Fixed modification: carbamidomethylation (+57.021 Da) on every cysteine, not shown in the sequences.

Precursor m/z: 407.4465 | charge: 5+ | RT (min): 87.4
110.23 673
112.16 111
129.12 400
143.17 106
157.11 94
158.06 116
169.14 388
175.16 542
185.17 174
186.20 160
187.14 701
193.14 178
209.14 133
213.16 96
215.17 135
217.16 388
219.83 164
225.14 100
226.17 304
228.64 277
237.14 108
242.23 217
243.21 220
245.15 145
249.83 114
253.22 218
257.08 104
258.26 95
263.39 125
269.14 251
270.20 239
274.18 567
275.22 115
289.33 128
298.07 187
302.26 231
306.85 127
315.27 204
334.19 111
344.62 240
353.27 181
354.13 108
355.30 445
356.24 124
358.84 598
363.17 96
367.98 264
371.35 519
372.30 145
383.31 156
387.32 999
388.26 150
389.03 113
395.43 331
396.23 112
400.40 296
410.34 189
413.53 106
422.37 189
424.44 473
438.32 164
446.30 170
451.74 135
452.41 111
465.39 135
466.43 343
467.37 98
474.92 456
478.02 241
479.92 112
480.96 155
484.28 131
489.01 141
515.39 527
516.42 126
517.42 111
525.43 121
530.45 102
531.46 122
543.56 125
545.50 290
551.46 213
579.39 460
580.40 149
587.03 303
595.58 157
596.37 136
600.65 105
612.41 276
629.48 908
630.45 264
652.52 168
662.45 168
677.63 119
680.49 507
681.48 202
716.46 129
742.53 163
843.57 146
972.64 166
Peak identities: 110.23 [H immonium], 157.11 [y1-H2O], 175.16 [y1], 187.14 [a2], 215.17 [b2], 274.18 [y2], 353.27 [b3-H2O], 371.35 [b3], 372.30 [b3 M+1], 387.32 [y3], 388.26 [y3 M+1], 474.92 [b8++], 484.28 [b4], 515.39 [y4], 516.42 [y4 M+1], 531.46 [b9++], 543.56 [y9++], 612.41 [y5-NH3], 629.48 [y5], 630.45 [y5 M+1], 652.52 [a6], 662.45 [b6-H2O], 677.63 [y11++], 680.49 [b6], 681.48 [b6 M+1], 742.53 [y6], 843.57 [y7], 972.64 [y8]
Rank 1: TIRIPVHMIETINKLVR
Reliability: 70%
Not ruled out: TIRIPVHMIETINKIVR - 25%
The sequence fits with Ile and with Leu.
Measured neutral mass: 2032.196 Da

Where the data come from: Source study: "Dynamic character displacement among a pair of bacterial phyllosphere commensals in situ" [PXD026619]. The study's record names Rhizobium sp. Leaf68 and Sphingomonas sp. Leaf257. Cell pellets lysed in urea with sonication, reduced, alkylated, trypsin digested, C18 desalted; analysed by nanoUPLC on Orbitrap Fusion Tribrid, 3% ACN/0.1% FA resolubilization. enzyme=trypsin. Acquisition details: instrument Orbitrap Fusion, fragmentation HCD. Fragment masses are of low resolution, good to about 0.5 m/z.